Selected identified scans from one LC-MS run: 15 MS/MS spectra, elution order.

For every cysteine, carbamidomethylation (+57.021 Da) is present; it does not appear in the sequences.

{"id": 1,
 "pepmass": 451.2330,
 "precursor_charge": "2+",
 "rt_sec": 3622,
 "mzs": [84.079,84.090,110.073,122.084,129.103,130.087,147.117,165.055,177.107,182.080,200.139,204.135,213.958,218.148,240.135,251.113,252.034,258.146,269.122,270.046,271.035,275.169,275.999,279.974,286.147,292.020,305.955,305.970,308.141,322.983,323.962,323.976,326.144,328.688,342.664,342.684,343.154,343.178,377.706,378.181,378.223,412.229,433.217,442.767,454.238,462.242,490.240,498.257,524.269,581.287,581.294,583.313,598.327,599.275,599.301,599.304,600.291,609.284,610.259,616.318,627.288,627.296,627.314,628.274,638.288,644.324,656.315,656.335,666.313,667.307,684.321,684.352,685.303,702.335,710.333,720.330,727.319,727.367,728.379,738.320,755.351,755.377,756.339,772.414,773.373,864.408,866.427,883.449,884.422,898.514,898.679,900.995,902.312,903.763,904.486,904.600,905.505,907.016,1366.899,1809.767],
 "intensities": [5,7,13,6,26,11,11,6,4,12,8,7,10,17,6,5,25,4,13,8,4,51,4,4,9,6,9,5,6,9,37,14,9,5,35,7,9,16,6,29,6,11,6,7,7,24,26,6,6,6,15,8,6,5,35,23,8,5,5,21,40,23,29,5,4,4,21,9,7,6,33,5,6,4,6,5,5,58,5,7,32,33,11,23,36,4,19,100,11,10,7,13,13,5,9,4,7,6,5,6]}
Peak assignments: 218.148 = y2 +AK, 275.169 = y3 +G, 412.229 = y4 +H, 616.318 = y6 +GF, 772.414 = y7 +R, 286.147 = b2 +ER, 343.178 = b3 +G, 490.240 = b4 +F, 627.296 = b5 +H, 684.321 = b6 +G, 342.664 = b6++, 755.351 = b7 +A, 378.181 = b7++, 129.103 = y1-H2O, 130.087 = y1-NH3, 200.139 = y2-H2O, 258.146 = y3-NH3, 599.301 = y6-NH3, 269.122 = b2-NH3, 326.144 = b3-NH3, 609.284 = b5-H2O, 666.313 = b6-H2O, 667.307 = b6-NH3, 738.320 = b7-NH3, 462.242 = a4, 599.304 = a5, 498.257 = RGFH internal, 110.073 = imm. H
Proposed peptide: ERGFHGAK
Assignment confidence: very strong
Precursor mass error: -5.7 ppm
Cleavages seen: 7 of 7
Organism: Helicobacter pylori

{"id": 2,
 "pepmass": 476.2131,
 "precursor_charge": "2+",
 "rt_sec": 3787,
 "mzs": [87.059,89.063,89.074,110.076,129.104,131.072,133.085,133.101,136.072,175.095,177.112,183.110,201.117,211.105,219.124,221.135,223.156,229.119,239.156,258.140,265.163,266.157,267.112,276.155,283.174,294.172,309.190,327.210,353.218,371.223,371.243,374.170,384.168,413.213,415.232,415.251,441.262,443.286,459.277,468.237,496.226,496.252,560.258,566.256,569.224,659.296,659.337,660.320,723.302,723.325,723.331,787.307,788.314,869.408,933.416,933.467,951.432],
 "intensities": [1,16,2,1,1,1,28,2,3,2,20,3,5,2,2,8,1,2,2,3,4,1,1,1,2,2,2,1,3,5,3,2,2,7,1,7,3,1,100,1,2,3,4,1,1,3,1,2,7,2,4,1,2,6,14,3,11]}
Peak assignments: 276.155 = y2 +EK, 413.213 = y3 +H, 560.258 = y4 +M(ox), 723.302 = y5 +Y, 229.119 = b2 +EV, 258.140 = y2-H2O, 496.252 = y4-CH4SO, 211.105 = b2-H2O, 374.170 = b3-H2O, 787.307 = b6-H2O
Proposed peptide: EVYM(ox)HEK
Assignment confidence: strong
Precursor mass error: -5.4 ppm
Cleavages seen: 4 of 6
Organism: Helicobacter pylori

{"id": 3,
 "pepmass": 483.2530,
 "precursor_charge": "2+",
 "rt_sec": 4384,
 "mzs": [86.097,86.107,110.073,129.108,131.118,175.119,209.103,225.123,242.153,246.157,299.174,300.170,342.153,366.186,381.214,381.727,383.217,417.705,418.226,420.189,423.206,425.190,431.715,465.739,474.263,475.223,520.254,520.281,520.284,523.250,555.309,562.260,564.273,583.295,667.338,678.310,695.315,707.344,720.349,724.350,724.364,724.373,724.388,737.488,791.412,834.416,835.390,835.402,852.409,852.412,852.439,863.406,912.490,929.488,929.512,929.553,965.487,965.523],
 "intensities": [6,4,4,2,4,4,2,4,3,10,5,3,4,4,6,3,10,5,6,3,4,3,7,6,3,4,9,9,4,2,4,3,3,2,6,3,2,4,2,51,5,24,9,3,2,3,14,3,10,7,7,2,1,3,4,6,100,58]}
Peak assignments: 175.119 = y1 +R, 246.157 = y2 +A, 383.217 = y3 +H, 520.281 = y4 +H, 667.338 = y5 +F, 724.364 = y6 +G, 852.412 = y7 +Q, 242.153 = b2 +IQ, 299.174 = b3 +G, 583.295 = b5 +FH, 720.349 = b6 +H, 366.186 = y3-NH3, 707.344 = y6-NH3, 835.402 = y7-NH3, 225.123 = b2-NH3, 86.097 = imm. L/I, 110.073 = imm. H
Proposed peptide: IQGFHHAR
Assignment confidence: very strong
Precursor mass error: -8.0 ppm
Cleavages seen: 7 of 7

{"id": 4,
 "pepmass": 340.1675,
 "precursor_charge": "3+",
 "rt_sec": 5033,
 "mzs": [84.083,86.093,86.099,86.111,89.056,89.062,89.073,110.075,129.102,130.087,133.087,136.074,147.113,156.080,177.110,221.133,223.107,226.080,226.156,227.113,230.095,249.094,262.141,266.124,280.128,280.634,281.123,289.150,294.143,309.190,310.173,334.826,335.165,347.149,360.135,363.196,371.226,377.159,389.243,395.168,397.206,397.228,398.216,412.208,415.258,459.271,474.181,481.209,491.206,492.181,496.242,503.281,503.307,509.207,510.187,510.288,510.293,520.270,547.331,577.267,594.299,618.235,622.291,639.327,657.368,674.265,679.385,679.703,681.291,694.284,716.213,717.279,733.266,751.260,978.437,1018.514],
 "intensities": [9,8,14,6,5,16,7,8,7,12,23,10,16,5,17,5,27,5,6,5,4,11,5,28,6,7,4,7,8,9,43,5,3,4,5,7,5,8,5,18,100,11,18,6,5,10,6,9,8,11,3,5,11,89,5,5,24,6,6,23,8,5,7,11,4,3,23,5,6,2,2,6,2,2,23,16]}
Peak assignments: 147.113 = y1 +K, 310.173 = y2 +Y, 397.206 = y3 +S, 510.293 = y4 +I, 266.124 = b2 +HQ, 395.168 = b3 +E, 509.207 = b4 +N, 622.291 = b5 +I, 129.102 = y1-H2O, 130.087 = y1-NH3, 249.094 = b2-NH3, 377.159 = b3-H2O, 491.206 = b4-H2O, 492.181 = b4-NH3, 594.299 = a5, 136.074 = imm. Y
Proposed peptide: HQENISYK
Assignment confidence: very strong
Precursor mass error: -7.1 ppm
Cleavages seen: 6 of 7

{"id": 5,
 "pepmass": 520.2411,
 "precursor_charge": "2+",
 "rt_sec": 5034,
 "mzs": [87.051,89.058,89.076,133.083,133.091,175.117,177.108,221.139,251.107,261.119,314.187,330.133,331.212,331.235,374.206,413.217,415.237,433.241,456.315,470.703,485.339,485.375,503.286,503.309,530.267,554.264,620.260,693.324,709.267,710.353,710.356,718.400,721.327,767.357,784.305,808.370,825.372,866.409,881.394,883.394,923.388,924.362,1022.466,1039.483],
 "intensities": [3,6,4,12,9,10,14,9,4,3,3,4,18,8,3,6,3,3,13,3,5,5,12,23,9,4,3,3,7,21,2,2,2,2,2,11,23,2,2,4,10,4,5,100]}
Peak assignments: 175.117 = y1 +R, 331.212 = y2 +R, 710.356 = y5 +YTD, 825.372 = y6 +D, 470.703 = y7++ +D, 330.133 = b3 +VDD, 709.267 = b6 +YTD, 314.187 = y2-NH3, 530.267 = y4-NH3, 693.324 = y5-NH3, 808.370 = y6-NH3, 923.388 = y7-NH3
Proposed peptide: VDDYTDRR
Assignment confidence: very strong
Precursor mass error: -5.2 ppm
Cleavages seen: 5 of 7
Organism: Helicobacter pylori

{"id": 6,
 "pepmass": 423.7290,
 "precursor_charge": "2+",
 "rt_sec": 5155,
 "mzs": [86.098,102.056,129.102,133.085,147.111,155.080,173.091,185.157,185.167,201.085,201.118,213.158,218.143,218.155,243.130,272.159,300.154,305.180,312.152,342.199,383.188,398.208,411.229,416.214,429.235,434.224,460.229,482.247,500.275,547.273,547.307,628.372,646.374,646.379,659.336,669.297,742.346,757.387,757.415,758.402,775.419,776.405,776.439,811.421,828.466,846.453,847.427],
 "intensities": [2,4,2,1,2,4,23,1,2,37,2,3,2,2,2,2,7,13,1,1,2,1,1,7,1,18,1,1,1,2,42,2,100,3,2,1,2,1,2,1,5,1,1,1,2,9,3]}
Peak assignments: 147.111 = y1 +K, 305.180 = y3 +SA, 434.224 = y4 +E, 547.307 = y5 +I, 646.379 = y6 +V, 775.419 = y7 +E, 201.085 = b2 +AE, 300.154 = b3 +V, 129.102 = y1-H2O, 416.214 = y4-H2O, 628.372 = y6-H2O, 757.415 = y7-H2O, 758.402 = y7-NH3, 173.091 = a2, 272.159 = a3, 846.453 = prec, 213.158 = VI internal, 342.199 = EVI internal, 429.235 = VIES internal, 86.098 = imm. L/I, 102.056 = imm. E
Proposed peptide: AEVIESAK
Assignment confidence: very strong
Precursor mass error: -7.1 ppm
Cleavages seen: 6 of 7

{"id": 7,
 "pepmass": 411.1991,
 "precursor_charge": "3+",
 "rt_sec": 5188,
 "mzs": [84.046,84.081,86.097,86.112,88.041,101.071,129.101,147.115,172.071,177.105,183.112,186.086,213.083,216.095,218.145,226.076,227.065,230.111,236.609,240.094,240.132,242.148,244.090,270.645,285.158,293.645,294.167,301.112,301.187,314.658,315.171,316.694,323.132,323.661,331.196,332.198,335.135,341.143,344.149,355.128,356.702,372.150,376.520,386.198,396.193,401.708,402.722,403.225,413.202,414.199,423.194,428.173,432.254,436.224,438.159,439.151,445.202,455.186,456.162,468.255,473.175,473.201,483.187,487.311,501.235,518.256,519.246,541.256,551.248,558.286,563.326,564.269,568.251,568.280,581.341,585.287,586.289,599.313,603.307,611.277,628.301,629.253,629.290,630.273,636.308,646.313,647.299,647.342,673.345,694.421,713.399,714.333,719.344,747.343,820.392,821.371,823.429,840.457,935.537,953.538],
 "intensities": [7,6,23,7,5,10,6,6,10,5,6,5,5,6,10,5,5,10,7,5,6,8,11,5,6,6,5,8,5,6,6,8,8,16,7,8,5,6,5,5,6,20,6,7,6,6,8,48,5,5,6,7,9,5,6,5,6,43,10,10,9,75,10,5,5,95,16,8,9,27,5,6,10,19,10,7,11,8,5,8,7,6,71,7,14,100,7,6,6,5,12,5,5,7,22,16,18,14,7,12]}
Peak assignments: 147.115 = y1 +K, 332.198 = y3 +NA, 403.225 = y4 +A, 518.256 = y5 +D, 646.313 = y6 +Q, 323.661 = y6++, 244.090 = b2 +NE, 372.150 = b3 +Q, 473.201 = b4 +T, 586.289 = b5 +L, 714.333 = b6 +Q, 129.101 = y1-H2O, 315.171 = y3-NH3, 386.198 = y4-NH3, 501.235 = y5-NH3, 628.301 = y6-H2O, 629.290 = y6-NH3, 314.658 = y6-H2O++, 227.065 = b2-NH3, 355.128 = b3-NH3, 455.186 = b4-H2O, 568.280 = b5-H2O, 216.095 = a2, 445.202 = a4, 558.286 = a5, 186.086 = AN internal, 230.111 = QT internal, 242.148 = LQ internal, 301.112 = DAN internal, 84.081 = imm. K-NH3, 86.097 = imm. L/I, 101.071 = imm. Q
Proposed peptide: NEQTLQDANAK
Assignment confidence: very strong
Precursor mass error: -6.9 ppm
Cleavages seen: 8 of 10

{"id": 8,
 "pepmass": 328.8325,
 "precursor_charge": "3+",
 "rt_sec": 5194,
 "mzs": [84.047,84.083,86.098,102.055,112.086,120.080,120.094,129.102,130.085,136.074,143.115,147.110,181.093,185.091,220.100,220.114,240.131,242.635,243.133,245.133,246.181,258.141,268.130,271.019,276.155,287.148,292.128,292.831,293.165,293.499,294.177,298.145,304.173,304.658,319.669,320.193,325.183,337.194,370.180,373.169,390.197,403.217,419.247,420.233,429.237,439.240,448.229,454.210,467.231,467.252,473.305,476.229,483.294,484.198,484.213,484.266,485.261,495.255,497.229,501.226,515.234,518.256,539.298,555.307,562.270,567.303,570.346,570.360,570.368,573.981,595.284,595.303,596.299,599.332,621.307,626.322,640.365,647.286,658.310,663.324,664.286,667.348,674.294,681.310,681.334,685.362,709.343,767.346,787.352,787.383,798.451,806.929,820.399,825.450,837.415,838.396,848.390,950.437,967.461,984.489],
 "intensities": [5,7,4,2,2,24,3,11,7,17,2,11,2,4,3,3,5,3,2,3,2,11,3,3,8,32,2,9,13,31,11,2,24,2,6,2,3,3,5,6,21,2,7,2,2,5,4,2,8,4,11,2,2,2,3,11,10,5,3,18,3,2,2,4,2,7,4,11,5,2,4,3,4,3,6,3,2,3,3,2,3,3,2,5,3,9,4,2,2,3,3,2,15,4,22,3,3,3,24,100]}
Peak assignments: 147.110 = y1 +K, 276.155 = y2 +E, 390.197 = y3 +N, 518.256 = y4 +Q, 681.310 = y5 +Y, 837.415 = y6 +R, 304.173 = b2 +FR, 467.231 = b3 +Y, 595.303 = b4 +Q, 709.343 = b5 +N, 838.396 = b6 +E, 129.102 = y1-H2O, 130.085 = y1-NH3, 258.141 = y2-H2O, 373.169 = y3-NH3, 501.226 = y4-NH3, 664.286 = y5-NH3, 820.399 = y6-NH3, 287.148 = b2-NH3, 439.240 = a3, 567.303 = a4, 984.489 = prec, 448.229 = RYQ internal, 562.270 = RYQN internal, 102.055 = imm. E, 112.086 = imm. R-NH3, 120.080 = imm. F, 136.074 = imm. Y
Proposed peptide: FRYQNEK
Assignment confidence: very strong
Precursor mass error: -6.9 ppm
Cleavages seen: 6 of 6
Organism: Helicobacter pylori

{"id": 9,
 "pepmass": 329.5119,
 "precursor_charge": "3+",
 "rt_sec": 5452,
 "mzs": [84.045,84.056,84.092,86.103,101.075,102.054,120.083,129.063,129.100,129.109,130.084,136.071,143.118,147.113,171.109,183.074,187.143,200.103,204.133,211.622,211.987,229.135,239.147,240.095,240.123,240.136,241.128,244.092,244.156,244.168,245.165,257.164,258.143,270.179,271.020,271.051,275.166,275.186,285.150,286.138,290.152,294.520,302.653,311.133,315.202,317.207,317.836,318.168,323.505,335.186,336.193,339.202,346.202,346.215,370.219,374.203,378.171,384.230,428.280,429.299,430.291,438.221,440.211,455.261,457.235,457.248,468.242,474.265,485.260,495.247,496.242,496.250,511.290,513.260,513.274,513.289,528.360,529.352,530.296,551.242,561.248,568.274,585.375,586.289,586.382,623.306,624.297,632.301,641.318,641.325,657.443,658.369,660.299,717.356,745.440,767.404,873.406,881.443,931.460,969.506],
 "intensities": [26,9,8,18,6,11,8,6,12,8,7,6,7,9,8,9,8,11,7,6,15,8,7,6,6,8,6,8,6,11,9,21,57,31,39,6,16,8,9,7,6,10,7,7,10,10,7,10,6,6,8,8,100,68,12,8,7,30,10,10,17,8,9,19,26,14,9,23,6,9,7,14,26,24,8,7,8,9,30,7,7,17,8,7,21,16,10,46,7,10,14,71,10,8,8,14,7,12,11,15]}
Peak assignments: 147.113 = y1 +K, 275.166 = y2 +Q, 346.215 = y3 +A, 474.265 = y4 +Q, 717.356 = y6 +NE, 270.179 = b3 +VGL, 384.230 = b4 +N, 513.260 = b5 +E, 641.325 = b6 +Q, 130.084 = y1-NH3, 258.143 = y2-NH3, 457.235 = y4-NH3, 586.289 = y5-NH3, 495.247 = b5-H2O, 496.242 = b5-NH3, 623.306 = b6-H2O, 624.297 = b6-NH3, 129.100 = a2, 323.505 = prec-H2O+++, 84.045 = imm. E-H2O, 102.054 = imm. E
Proposed peptide: VGLNEQAQK
Assignment confidence: very strong
Precursor mass error: -5.5 ppm
Cleavages seen: 6 of 8

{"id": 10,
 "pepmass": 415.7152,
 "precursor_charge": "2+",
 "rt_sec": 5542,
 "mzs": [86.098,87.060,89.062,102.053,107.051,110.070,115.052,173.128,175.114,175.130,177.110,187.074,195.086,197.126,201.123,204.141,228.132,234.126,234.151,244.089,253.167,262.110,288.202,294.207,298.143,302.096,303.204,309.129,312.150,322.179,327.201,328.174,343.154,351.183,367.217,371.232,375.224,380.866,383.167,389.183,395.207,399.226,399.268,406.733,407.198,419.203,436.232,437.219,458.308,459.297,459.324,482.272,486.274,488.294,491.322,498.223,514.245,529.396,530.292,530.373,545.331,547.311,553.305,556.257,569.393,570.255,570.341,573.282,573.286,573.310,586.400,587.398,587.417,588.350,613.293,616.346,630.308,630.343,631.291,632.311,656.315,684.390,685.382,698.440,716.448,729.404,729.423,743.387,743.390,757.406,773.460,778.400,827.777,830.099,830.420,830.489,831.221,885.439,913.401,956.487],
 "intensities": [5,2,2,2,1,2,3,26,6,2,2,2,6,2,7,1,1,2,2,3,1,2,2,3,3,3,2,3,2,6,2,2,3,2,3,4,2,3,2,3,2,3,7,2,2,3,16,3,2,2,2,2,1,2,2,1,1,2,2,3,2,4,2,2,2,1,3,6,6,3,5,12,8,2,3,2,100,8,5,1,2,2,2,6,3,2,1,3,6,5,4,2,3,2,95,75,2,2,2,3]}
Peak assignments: 436.232 = y3 +NFR, 573.286 = y4 +H, 630.308 = y5 +G, 743.390 = y6 +I, 201.123 = b2 +SI, 395.207 = b4 +GH, 656.315 = b6 +NF, 419.203 = y3-NH3, 556.257 = y4-NH3, 173.128 = a2, 407.198 = prec-NH3++, 830.420 = prec, 309.129 = GHN internal, 86.098 = imm. L/I, 110.070 = imm. H
Proposed peptide: SIGHNFR
Assignment confidence: very strong
Precursor mass error: -4.4 ppm
Cleavages seen: 5 of 6
Organism: Helicobacter pylori

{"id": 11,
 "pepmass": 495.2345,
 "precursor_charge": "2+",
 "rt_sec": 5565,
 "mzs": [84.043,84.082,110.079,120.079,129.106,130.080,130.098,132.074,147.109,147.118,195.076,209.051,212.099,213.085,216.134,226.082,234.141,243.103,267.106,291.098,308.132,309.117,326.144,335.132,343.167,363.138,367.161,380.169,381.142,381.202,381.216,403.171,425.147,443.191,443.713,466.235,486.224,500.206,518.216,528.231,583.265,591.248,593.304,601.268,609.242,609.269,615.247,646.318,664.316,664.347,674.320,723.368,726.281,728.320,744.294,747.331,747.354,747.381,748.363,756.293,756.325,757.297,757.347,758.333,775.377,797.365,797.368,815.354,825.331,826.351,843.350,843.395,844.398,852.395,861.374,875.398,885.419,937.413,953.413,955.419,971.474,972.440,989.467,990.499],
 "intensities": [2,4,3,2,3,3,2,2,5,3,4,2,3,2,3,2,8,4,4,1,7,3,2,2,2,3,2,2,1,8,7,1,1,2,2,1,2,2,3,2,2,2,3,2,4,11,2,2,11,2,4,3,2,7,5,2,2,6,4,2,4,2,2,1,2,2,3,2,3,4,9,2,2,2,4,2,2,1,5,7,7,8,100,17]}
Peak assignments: 147.109 = y1 +K, 723.368 = y6, 852.395 = y7 +E, 267.106 = b2 +HE, 381.142 = b3 +N, 615.247 = b5 +FS, 308.132 = b5++, 744.294 = b6 +E, 843.350 = b7 +V, 363.138 = b3-H2O, 726.281 = b6-H2O, 825.331 = b7-H2O, 826.351 = b7-NH3, 486.224 = prec-H2O++, 989.467 = prec, 84.043 = imm. E-H2O, 120.079 = imm. F
Proposed peptide: HENFSEVK
Assignment confidence: strong
Precursor mass error: -7.0 ppm
Cleavages seen: 6 of 7

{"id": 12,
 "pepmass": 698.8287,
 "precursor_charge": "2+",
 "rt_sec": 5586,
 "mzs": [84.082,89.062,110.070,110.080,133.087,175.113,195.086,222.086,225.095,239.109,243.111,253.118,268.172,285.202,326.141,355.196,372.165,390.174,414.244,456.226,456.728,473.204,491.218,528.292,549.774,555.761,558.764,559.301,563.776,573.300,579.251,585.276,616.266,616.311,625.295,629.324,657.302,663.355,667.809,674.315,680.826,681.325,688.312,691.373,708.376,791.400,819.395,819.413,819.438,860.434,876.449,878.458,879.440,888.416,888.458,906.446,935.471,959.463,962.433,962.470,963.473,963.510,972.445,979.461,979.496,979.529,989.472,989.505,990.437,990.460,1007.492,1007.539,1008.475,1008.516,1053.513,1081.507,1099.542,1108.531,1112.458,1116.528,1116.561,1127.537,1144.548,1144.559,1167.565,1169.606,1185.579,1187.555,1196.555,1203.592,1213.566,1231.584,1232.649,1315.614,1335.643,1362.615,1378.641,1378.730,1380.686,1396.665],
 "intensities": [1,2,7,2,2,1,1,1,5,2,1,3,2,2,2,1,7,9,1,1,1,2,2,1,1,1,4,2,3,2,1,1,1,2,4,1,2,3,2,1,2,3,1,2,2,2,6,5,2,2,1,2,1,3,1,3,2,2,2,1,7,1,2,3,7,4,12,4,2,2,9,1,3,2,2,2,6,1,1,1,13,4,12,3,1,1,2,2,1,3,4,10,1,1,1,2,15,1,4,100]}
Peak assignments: 253.118 = y2 +SF, 390.174 = y3 +H, 491.218 = y4 +T, 1112.458 = y9, 285.202 = b2 +KR, 414.244 = b3 +E, 528.292 = b4 +N, 819.413 = b6 +YQ, 906.446 = b7 +S, 1007.492 = b8 +T, 1144.548 = b9 +H, 1231.584 = b10 +S, 372.165 = y3-H2O, 688.312 = y6-H2O, 268.172 = b2-NH3, 674.315 = b5-NH3, 888.416 = b7-H2O, 989.472 = b8-H2O, 990.460 = b8-NH3, 1127.537 = b9-NH3, 563.776 = b9-H2O++, 1213.566 = b10-H2O, 979.496 = a8, 1116.561 = a9, 1203.592 = a10, 1396.665 = prec, 110.070 = imm. H
Proposed peptide: KRENYQSTHSF
Assignment confidence: very strong
Precursor mass error: -7.4 ppm
Cleavages seen: 8 of 10
Organism: Helicobacter pylori

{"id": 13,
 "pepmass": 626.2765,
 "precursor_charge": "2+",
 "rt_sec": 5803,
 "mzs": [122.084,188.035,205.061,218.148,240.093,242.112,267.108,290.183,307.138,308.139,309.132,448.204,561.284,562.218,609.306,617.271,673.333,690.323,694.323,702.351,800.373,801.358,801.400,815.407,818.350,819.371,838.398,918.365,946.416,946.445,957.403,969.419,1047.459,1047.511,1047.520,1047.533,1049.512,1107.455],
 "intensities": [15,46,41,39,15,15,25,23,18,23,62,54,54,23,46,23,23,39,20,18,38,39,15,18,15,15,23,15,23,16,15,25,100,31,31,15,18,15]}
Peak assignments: 218.148 = y2 +AK, 448.204 = y4 +DD, 561.284 = y5 +L, 690.323 = y6 +E, 946.445 = y8 +QQ, 1047.511 = y9 +T, 205.061 = b2 +GM(ox), 562.218 = b5 +TQQ, 800.373 = y7-H2O, 801.358 = y7-NH3, 242.112 = b3-CH4SO, 617.271 = prec-H2O++
Proposed peptide: GM(ox)TQQELDDAK
Assignment confidence: very strong
Precursor mass error: -5.1 ppm
Cleavages seen: 6 of 10
Organism: Helicobacter pylori

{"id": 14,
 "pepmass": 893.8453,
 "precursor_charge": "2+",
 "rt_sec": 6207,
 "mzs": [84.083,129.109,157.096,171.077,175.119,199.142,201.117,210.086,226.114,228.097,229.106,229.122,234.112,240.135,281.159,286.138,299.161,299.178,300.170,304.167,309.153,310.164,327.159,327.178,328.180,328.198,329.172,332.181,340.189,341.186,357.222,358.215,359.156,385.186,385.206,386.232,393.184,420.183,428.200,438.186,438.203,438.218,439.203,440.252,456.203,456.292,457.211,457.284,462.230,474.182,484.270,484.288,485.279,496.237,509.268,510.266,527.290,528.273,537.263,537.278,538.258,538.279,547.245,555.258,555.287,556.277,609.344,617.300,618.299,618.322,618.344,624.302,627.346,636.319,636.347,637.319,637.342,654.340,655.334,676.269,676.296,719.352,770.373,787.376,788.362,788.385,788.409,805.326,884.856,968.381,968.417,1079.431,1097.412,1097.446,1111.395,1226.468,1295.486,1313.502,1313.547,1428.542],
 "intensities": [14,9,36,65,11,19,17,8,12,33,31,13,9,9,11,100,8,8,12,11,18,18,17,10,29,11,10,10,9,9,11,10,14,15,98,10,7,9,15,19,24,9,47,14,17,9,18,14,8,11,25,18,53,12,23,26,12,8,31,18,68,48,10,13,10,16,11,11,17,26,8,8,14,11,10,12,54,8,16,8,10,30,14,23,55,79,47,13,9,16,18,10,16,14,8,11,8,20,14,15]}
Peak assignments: 175.119 = y1 +R, 304.167 = y2 +E, 547.245 = y4 +NE, 676.296 = y5 +E, 805.326 = y6 +E, 968.381 = y7 +Y, 1097.446 = y8 +E, 1226.468 = y9 +E, 1313.502 = y10 +S, 1428.542 = y11 +D, 359.156 = b3 +KDD, 474.182 = b4 +D, 1111.395 = b9, 1079.431 = y8-H2O, 1295.486 = y10-H2O, 884.856 = prec-H2O++
Proposed peptide: KDDDSEEYEENEER
Assignment confidence: strong
Precursor mass error: -2.9 ppm
Cleavages seen: 10 of 13

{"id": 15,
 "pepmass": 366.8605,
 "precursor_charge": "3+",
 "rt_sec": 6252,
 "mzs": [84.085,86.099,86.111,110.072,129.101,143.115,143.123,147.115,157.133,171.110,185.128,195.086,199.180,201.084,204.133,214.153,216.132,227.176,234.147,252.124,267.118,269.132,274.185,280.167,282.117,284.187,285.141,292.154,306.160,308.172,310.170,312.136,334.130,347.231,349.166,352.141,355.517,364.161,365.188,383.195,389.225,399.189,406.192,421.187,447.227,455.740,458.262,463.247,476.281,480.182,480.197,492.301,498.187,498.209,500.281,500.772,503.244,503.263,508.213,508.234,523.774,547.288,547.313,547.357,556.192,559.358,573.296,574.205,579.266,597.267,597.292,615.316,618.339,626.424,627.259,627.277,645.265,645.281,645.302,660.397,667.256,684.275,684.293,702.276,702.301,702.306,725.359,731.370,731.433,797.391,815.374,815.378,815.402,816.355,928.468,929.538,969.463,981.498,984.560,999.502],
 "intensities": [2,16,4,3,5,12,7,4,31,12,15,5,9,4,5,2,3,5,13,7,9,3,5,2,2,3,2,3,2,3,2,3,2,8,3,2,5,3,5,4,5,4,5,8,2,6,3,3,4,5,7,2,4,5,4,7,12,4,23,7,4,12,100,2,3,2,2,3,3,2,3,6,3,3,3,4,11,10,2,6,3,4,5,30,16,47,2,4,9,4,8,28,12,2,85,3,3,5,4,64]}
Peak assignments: 147.115 = y1 +K, 204.133 = y2 +G, 364.161 = y3 +C, 421.187 = y4 +G, 508.213 = y5 +S, 645.281 = y6 +H, 702.301 = y7 +G, 815.378 = y8 +I, 928.468 = y9 +L, 999.502 = y10 +A, 171.110 = b2 +VA, 129.101 = y1-H2O, 627.259 = y6-H2O, 684.293 = y7-H2O, 399.189 = y8-H2O++, 455.740 = y9-H2O++, 981.498 = y10-H2O, 282.117 = GHS internal, 308.172 = IGH internal, 110.072 = imm. H
Proposed peptide: VALIGHSGCGK
Assignment confidence: very strong
Precursor mass error: -5.0 ppm
Cleavages seen: 10 of 10

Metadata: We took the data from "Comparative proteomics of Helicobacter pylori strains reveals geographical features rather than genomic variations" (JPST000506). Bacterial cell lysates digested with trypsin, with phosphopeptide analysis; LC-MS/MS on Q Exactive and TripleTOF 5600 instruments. The sample: organism: Helicobacter pylori. Digestion protease: trypsin.